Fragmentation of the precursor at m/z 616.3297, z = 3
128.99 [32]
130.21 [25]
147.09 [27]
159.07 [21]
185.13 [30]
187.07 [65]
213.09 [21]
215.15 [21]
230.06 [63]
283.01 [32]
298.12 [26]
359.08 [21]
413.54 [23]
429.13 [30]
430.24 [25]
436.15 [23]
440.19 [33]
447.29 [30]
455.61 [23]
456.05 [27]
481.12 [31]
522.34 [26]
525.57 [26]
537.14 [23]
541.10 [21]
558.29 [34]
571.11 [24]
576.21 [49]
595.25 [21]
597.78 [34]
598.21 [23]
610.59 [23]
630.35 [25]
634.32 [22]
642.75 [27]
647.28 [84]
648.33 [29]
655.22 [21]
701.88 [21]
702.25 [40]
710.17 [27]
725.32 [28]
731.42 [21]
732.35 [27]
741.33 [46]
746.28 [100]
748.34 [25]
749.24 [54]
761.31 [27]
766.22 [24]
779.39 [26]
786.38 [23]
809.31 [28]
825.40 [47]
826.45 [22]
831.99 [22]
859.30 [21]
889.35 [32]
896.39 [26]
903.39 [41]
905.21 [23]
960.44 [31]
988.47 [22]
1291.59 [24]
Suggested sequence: ITITKDNTTIVAEGNEK
Reliability: near certain, 99%
Mods: none
Elemental formula: C78H135N21O30
Share of listed intensity explained: 33%
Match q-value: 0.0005
Protein's organism: Trichodesmium erythraeum
Precursor neutral mass: 1845.967 Da
Stretches of unproven order: I1-T4, K5-T8, G14-E16
What each peak is:
  128.99 y1-H2O
  147.09 y1
  187.07 a2
  429.13 b4 or y4-H2O
  447.29 y4
  481.12 y9^2
  522.34 y10-H2O^2
  576.21 y5
  610.59 prec-H2O^3
  647.28 y6
  648.33 y6 13C
  655.22 b6-NH3
  710.17 y13^2
  746.28 y7
  786.38 b7 or b15^2
  960.44 y9
  988.47 b9

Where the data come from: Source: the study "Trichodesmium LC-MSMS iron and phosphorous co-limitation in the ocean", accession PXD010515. Taxonomy: Trichodesmium erythraeum IMS101. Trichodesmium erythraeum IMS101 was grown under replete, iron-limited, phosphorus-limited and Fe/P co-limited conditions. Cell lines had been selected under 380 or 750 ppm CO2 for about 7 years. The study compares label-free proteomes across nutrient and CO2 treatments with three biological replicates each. The sample: strain: IMS101. Digested with trypsin. The experiment used Orbitrap Fusion as its mass spectrometer. Expect fragment mass errors of up to 0.5 m/z.